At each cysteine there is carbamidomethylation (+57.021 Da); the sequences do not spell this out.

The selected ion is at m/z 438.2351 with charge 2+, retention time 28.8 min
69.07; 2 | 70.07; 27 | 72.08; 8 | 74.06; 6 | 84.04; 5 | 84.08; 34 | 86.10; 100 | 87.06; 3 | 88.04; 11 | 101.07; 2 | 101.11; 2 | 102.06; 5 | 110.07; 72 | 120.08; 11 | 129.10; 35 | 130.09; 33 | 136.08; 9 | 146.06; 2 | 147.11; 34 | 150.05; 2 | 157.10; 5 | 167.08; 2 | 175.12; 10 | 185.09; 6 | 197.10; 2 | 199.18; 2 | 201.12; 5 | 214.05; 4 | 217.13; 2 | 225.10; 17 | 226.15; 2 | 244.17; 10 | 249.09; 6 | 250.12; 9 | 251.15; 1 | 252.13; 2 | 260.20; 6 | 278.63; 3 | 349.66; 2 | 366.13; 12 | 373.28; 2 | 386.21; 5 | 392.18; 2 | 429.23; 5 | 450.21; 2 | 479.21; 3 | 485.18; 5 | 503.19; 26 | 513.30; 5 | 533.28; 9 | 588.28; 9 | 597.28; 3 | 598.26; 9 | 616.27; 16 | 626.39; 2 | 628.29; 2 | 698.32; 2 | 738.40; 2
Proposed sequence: HSYDLIK - 0.95
Formula: C40H62N10O12
Calculated monoisotopic mass: 874.4549 Da
Bond coverage: 5 of 6
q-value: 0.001
Organism: Dreissena polymorpha
Measured neutral mass: 874.456 Da
Order not shown by the fragments: Y3-D4
Annotation: 84.08 immonium K-NH3 | 86.10 immonium L/I | 88.04 immonium D | 101.11 immonium K | 110.07 immonium H | 129.10 y(1)-H2O | 130.09 y(1)-NH3 | 136.08 immonium Y | 147.11 y(1) | 197.10 a(2) | 225.10 b(2) | 260.20 y(2) | 366.13 internal-SYD | 373.28 y(3) | 392.18 internal-YDL | 429.23 precursor-H2O++ | 479.21 internal-SYDL | 485.18 b(4)-H2O | 503.19 b(4) | 588.28 a(5) | 598.26 b(5)-H2O | 616.27 b(5) | 738.40 y(6)

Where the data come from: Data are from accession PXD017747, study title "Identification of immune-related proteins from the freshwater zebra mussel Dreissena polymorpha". Sample source (organism): Dreissena polymorpha. Protein digestion was performed with trypsin. The instrument used was Q Exactive HF.